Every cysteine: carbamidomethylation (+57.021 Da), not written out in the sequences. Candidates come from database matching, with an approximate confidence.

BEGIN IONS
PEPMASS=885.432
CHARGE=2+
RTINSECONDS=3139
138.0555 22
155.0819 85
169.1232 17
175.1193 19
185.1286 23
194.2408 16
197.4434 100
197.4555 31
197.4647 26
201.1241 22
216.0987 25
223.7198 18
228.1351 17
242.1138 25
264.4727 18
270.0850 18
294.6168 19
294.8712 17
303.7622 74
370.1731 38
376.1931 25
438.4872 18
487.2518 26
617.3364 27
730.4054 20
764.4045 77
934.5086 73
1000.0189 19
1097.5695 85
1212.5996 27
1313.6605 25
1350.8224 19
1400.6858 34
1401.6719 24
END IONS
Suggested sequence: PGSQSTDYGIFQINSR
P(correct): 99%
Other contenders: none close
Share of listed intensity explained: 51%
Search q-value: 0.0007
Protein match: lysozyme (LYZ, F7CU94)
Location: 65-80
Specificity: one end was not made by the enzyme
Residues the ladder does not order: P1-G2, G9-I10, Q12-I13, N14-S15
Marked peaks: 155.08 b2 | 175.12 y1 | 216.10 int(SQ) | 228.14 int(IN) | 242.11 b3 | 370.17 b4 | 376.19 y3 | 617.34 y5 | 764.40 y6 | 934.51 y8 | 1097.57 y9 | 1212.60 y10 | 1313.66 y11 | 1400.69 y12

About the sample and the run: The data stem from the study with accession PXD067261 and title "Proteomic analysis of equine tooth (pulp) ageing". Taxonomy: Equus caballus. Experimental condition: material: dental pulp of cheek tooth; extract: guanidine hydrochloride extract. Peptides were produced with trypsin as the protease. MS used: Q Exactive HF.